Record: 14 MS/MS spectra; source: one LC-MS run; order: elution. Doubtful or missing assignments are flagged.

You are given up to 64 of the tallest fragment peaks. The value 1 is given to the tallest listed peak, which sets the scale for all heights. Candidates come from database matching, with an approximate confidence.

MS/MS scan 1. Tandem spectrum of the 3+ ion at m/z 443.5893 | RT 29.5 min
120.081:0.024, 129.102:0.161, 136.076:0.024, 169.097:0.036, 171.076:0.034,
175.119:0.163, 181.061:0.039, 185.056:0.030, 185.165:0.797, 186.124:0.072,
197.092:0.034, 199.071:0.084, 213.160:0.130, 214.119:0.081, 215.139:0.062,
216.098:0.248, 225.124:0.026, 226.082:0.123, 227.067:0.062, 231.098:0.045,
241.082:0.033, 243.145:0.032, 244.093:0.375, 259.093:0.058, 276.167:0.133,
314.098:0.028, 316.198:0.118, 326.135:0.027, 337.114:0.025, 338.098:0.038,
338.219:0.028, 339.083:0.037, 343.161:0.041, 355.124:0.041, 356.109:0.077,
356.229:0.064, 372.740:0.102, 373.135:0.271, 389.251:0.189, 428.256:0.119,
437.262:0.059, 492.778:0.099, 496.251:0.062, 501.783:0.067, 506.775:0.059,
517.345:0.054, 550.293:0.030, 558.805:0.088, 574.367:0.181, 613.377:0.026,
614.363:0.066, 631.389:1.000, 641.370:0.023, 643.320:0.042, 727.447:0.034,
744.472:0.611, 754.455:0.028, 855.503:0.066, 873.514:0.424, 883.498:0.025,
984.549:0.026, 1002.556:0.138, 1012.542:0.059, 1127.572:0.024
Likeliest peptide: LVNEKAKELER
Assignment confidence: low, 45%
Fragment assignments:
175.119: y1
185.165: a2
213.160: b2
343.161: internal-VNE
428.256: y7-H2O^2
437.262: y7^2
492.778: y8-H2O^2
501.783: y8^2
550.293: y9-NH3^2
558.805: y9^2
855.503: y7-H2O
873.514: y7
984.549: y8-H2O
1002.556: y8

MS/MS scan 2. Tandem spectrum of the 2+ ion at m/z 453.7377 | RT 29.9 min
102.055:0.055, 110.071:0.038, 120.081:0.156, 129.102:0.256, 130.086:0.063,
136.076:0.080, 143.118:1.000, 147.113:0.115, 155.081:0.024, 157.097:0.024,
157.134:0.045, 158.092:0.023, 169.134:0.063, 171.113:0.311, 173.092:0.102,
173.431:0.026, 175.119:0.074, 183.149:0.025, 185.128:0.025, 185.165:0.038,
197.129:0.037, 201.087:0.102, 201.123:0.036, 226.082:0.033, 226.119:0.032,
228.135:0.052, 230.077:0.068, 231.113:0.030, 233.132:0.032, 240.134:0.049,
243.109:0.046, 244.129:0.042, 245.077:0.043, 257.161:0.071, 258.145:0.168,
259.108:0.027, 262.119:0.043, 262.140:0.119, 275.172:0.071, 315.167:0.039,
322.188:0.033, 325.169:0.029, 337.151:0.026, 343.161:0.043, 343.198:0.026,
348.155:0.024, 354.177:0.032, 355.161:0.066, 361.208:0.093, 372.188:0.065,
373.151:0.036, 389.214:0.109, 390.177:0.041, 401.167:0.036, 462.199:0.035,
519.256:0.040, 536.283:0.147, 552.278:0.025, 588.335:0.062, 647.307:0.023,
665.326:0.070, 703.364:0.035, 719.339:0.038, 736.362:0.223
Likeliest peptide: GLAEFNQK
Assignment confidence: high, 98%
Fragment assignments:
102.055: imm E
120.081: imm F
129.102: y1-H2O
130.086: y1-NH3
143.118: a2
147.113: y1
157.134: internal-LA-CO
171.113: b2
173.092: internal-AE-CO
185.128: internal-LA
201.087: internal-AE
243.109: internal-NQ
257.161: y2-H2O
258.145: y2-NH3
262.119: internal-FN
275.172: y2
348.155: internal-AEF
372.188: y3-NH3
389.214: y3
390.177: internal-FNQ
462.199: internal-AEFN
519.256: y4-NH3
536.283: y4
665.326: y5
719.339: y6-NH3
736.362: y6

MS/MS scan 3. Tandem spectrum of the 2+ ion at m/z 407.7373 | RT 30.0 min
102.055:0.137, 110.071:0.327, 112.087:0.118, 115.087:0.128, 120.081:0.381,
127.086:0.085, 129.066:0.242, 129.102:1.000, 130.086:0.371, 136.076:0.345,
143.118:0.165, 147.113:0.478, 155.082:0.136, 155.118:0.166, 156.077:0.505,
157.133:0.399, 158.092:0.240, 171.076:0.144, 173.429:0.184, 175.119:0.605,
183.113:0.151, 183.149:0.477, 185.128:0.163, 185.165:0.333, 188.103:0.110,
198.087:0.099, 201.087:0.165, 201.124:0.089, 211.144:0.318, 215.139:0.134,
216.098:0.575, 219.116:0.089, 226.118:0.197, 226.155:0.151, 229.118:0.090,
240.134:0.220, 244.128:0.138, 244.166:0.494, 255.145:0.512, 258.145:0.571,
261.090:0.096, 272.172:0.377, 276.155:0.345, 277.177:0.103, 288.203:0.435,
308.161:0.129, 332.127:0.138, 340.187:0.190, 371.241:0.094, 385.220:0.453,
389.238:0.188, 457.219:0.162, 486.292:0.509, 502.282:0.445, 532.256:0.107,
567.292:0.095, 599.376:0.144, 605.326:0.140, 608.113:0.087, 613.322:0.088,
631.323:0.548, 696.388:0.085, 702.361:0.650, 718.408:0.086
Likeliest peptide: TNIPIEK
Assignment confidence: low, 45%
Competing matches: TNLPLEK - low, 45%
These differ only by I and L, which have the same mass.
Fragment assignments (top candidate):
102.055: imm E
129.102: y1-H2O
130.086: y1-NH3
147.113: y1
188.103: a2
198.087: b2-H2O
216.098: b2
258.145: y2-H2O
276.155: y2
340.187: internal-PIE
389.238: y3
486.292: y4
599.376: y5
696.388: y6-NH3

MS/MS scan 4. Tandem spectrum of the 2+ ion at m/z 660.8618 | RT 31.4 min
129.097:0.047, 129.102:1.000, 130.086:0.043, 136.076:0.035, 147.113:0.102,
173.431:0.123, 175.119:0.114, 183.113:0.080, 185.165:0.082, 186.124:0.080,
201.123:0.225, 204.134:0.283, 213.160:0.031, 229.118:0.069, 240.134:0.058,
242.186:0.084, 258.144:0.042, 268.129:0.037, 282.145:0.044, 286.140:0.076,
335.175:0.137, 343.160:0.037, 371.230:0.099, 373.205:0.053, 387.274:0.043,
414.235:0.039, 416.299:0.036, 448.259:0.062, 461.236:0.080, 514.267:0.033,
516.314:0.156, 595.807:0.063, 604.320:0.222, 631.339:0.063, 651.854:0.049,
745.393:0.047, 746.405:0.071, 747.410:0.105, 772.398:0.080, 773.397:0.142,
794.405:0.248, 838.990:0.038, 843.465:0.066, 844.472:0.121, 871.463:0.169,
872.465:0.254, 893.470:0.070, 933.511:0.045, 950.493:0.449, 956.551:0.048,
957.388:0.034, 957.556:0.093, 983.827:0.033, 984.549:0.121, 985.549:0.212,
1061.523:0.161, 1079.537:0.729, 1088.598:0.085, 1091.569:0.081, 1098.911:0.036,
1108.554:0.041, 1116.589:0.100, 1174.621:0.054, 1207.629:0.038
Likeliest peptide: IKEGVYDEIVR
Assignment confidence: high, 99%
Fragment assignments:
136.076: imm Y
175.119: y1
242.186: b2
268.129: internal-EGV-H2O
286.140: internal-EGV
371.230: b3
387.274: y3
414.235: internal-KEGV
516.314: y4
595.807: y10-NH3^2
604.320: y10^2
631.339: y5
651.854: p-H2O^2
794.405: y6
893.470: y7
950.493: y8
1061.523: y9-H2O
1079.537: y9
1207.629: y10

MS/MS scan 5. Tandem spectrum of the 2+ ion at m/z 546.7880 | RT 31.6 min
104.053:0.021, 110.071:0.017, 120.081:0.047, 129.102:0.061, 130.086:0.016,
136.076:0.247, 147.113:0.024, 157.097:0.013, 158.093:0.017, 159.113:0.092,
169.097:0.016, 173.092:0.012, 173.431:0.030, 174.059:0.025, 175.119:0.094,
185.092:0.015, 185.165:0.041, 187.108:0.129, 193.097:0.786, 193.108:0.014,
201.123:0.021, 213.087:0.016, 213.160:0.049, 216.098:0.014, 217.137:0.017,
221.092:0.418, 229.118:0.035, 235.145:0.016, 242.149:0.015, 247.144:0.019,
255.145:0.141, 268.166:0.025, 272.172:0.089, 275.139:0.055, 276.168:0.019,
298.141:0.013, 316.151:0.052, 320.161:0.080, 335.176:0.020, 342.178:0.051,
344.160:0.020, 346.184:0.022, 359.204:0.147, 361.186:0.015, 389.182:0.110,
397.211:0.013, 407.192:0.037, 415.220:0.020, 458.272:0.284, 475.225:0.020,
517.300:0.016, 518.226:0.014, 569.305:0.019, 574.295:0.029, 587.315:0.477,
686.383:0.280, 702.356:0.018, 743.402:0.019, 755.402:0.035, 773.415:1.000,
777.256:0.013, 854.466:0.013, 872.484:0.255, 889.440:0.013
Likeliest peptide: VGYSSDVLPR
Assignment confidence: medium, 70%
Fragment assignments:
129.102: a2
136.076: imm Y
157.097: b2
158.093: y1-NH3
175.119: y1
255.145: y2-NH3
272.172: y2
320.161: b3
389.182: b4-H2O
407.192: b4
415.220: internal-SDVL
686.383: y6
755.402: y7-H2O
773.415: y7

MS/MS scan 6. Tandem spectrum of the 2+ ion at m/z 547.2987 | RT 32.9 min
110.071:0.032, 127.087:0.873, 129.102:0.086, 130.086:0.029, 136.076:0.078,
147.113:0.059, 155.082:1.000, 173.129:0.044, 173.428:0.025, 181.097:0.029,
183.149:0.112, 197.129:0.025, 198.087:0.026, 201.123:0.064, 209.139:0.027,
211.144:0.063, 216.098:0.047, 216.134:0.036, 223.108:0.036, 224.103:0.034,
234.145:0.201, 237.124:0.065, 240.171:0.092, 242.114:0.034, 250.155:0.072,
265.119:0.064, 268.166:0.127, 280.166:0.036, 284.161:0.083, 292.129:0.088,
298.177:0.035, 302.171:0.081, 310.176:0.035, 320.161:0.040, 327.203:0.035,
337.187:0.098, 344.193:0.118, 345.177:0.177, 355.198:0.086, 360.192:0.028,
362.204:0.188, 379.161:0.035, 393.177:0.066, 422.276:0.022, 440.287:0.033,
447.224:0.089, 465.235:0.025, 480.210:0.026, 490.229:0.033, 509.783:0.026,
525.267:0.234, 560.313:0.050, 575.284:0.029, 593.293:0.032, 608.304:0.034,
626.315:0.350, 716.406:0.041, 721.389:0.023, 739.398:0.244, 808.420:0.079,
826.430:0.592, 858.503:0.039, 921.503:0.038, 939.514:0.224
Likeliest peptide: unknown

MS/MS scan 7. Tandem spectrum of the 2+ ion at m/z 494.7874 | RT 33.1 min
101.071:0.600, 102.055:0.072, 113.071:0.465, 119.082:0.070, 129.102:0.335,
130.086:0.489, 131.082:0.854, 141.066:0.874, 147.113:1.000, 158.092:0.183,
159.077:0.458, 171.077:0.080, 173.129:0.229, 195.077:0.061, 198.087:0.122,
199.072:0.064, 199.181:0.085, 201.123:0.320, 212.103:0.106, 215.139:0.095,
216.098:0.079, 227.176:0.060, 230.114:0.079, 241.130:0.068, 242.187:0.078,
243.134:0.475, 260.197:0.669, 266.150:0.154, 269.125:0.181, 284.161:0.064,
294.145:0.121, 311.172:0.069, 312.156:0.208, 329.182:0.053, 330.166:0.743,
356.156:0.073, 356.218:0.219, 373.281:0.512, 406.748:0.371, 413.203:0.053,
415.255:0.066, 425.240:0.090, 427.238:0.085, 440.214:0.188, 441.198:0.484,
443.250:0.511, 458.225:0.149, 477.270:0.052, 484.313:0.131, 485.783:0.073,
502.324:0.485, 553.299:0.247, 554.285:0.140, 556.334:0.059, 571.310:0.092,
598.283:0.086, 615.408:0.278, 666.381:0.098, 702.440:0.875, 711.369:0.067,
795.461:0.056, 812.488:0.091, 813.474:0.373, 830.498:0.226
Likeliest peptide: GTQSLELIK
Assignment confidence: high, 99%
Fragment assignments:
101.071: imm Q
102.055: imm E
129.102: y1-H2O
130.086: y1-NH3
131.082: a2
141.066: b2-H2O
147.113: y1
159.077: b2
173.129: internal-SL-CO
198.087: internal-QS-H2O
199.181: internal-LI-CO
201.123: internal-SL
212.103: internal-TQ-H2O
215.139: internal-LE-CO
216.098: internal-QS
227.176: internal-LI
230.114: internal-TQ
242.187: y2-H2O
243.134: internal-LE
260.197: y2
269.125: b3-H2O
311.172: internal-QSL-H2O
312.156: internal-SLE-H2O
329.182: internal-QSL
330.166: internal-SLE
356.156: b4-H2O
356.218: internal-LEL
373.281: y3
406.748: y7-H2O^2
443.250: internal-SLEL
458.225: internal-QSLE
484.313: y4-H2O
485.783: p-H2O^2
502.324: y4
598.283: b6-H2O
615.408: y5
702.440: y6
711.369: b7-H2O
812.488: y7-H2O
813.474: y7-NH3
830.498: y7

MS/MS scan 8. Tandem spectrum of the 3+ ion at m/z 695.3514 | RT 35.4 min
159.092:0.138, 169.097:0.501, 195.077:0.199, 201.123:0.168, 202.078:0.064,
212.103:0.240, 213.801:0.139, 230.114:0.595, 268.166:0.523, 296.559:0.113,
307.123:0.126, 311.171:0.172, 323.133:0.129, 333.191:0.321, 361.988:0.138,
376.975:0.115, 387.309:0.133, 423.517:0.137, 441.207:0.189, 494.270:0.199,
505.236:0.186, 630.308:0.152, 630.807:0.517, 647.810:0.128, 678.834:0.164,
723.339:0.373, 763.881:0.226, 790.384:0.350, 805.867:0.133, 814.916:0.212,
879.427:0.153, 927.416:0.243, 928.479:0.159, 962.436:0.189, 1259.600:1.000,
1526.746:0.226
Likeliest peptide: TQQTVPAVPTVGDARDDWK
Assignment confidence: fairly high, 90%
Fragment assignments:
159.092: imm W
169.097: internal-PA
201.123: internal-TV
212.103: b2-H2O
230.114: b2
268.166: internal-VPA
333.191: y2
441.207: b4-H2O
630.308: y11^2
763.881: y14^2
790.384: y6
962.436: y8
1259.600: y11
1526.746: y14

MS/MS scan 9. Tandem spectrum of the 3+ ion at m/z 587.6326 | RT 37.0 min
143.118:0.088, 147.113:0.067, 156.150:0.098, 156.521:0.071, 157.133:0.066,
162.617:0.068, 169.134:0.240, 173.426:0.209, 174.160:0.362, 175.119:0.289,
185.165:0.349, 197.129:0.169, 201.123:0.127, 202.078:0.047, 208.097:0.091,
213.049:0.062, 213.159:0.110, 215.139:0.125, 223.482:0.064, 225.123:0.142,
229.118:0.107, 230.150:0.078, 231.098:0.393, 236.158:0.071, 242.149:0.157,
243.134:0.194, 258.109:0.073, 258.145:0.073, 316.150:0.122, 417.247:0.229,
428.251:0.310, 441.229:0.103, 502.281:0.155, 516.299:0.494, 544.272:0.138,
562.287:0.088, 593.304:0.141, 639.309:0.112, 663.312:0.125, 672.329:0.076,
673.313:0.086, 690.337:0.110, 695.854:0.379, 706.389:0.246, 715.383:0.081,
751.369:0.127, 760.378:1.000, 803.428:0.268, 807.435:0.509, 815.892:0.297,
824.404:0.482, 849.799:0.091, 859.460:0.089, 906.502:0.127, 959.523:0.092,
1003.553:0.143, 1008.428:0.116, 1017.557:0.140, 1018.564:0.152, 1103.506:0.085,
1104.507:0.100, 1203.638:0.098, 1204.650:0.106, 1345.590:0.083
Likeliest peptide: LQELLRESEMDLER
Assignment confidence: high, 98%
Fragment assignments:
175.119: y1
225.123: b2-NH3
242.149: b2
417.247: y3
639.309: y10^2
663.312: y5
695.854: y11^2
751.369: y12-H2O^2
760.378: y12^2
815.892: y13-NH3^2
824.404: y13^2
1008.428: y8

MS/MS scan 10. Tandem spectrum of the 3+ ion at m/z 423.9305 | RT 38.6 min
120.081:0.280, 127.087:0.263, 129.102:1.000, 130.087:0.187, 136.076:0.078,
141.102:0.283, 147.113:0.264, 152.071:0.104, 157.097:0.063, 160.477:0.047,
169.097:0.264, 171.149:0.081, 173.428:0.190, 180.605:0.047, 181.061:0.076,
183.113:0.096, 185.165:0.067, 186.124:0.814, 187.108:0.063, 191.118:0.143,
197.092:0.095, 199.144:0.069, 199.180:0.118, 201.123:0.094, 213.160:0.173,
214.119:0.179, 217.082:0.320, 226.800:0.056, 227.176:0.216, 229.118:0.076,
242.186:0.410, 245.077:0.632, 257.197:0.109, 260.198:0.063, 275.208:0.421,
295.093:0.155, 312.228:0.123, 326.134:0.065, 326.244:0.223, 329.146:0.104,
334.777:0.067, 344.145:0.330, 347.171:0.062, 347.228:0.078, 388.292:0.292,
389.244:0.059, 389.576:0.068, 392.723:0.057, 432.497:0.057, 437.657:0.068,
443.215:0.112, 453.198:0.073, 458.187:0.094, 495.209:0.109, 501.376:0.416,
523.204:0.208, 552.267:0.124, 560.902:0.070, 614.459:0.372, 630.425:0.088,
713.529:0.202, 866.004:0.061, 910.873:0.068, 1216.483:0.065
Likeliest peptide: NVDEVVLLLKK
Assignment confidence: high, 99%
Fragment assignments:
129.102: y1-H2O
130.087: y1-NH3
147.113: y1
186.124: a2
197.092: b2-NH3
214.119: b2
257.197: y2-H2O
275.208: y2
312.228: internal-VVL
326.134: internal-VDE-H2O
326.244: internal-VLL
329.146: b3
344.145: internal-VDE
388.292: y3
443.215: internal-VDEV
458.187: b4
501.376: y4
614.459: y5
713.529: y6

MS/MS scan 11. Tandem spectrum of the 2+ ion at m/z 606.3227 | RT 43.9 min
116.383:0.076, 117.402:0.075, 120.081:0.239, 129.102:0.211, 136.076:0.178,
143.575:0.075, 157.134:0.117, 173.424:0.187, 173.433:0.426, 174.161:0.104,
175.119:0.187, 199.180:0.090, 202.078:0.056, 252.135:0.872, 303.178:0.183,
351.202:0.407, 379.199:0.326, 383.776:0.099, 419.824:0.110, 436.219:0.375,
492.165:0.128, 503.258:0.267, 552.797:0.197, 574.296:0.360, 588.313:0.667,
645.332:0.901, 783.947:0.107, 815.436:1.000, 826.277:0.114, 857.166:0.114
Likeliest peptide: unknown

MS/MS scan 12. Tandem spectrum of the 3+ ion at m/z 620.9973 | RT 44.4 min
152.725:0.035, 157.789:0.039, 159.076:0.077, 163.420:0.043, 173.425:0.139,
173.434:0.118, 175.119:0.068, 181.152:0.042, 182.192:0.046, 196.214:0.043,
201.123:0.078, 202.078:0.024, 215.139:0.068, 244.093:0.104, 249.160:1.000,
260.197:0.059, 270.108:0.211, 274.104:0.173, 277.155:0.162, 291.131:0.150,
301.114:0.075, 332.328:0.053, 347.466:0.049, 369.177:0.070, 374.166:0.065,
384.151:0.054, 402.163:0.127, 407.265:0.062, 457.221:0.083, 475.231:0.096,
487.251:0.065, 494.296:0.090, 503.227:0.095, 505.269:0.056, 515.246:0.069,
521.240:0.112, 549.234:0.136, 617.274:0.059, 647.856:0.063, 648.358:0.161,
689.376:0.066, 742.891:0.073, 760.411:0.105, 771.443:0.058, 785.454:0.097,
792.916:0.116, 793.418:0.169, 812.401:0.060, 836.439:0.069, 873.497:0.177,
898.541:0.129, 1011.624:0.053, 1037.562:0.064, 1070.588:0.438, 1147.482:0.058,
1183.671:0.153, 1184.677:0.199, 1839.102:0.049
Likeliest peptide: YITGDQLGDLYKSFIK
Assignment confidence: high, 98%
Fragment assignments:
249.160: a2
260.197: y2
274.104: internal-TGD
277.155: b2
301.114: internal-GDQ
402.163: internal-TGDQ
407.265: y3
494.296: y4
647.856: y11-NH3^2
785.454: y6
792.916: y14^2
793.418: y14^2+i
898.541: y7
1070.588: y9
1183.671: y10
1184.677: y10+i

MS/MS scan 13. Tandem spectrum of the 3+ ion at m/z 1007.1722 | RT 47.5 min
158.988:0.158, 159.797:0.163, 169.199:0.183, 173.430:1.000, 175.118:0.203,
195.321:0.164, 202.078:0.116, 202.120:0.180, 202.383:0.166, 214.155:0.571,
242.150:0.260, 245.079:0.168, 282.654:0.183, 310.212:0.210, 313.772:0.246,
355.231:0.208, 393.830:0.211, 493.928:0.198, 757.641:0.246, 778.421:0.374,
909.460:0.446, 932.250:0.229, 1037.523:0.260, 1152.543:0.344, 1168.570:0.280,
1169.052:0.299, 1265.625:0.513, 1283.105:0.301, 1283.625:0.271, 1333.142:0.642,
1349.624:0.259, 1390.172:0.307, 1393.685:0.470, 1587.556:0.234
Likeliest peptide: QLITDLEEVDEVNKQLDQMGYNIGVR
Assignment confidence: fairly high, 90%
Fragment assignments:
175.118: y1
214.155: a2
242.150: b2
245.079: internal-DE
355.231: b3
778.421: y7
909.460: y8
1037.523: y9
1152.543: y10
1168.570: y20^2
1265.625: y11
1333.142: y23^2
1393.685: y12

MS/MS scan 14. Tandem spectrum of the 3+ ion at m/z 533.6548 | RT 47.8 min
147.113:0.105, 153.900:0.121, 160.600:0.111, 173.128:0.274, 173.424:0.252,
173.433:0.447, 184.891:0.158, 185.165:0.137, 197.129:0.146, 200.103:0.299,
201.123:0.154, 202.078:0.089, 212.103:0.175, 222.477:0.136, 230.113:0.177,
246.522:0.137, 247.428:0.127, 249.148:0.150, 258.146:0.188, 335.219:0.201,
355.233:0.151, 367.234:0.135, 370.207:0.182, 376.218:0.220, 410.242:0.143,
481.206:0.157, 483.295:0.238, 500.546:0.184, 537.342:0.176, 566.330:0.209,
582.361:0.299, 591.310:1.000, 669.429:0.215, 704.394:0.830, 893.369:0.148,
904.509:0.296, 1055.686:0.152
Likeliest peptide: LGIAQVLTVISQTQK
Assignment confidence: high, 98%
Fragment assignments:
147.113: y1
173.128: internal-TV-CO
200.103: internal-AQ
201.123: internal-TV
212.103: internal-QT-H2O
230.113: internal-QT
258.146: y2-NH3
355.233: b4
370.207: internal-GIAQ
376.218: y3
483.295: b5
582.361: b6
591.310: y5
704.394: y6
904.509: y8

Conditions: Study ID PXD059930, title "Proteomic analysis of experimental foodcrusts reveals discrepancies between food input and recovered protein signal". Salmon, beef fat and beetroot were mixed in 20% steps (21 mixtures), cooked repeatedly in ceramic vessels and the charred foodcrust was sampled after the 1st, 5th and 9th cooking and after 52 days of burial. Proteomics tested how well the recovered proteins reflect the food input. This deposit holds a few food reference runs and a foodcrust run. The proteins had been digested by trypsin. The fragmentation method was HCD, and the measurements were made on Orbitrap Fusion.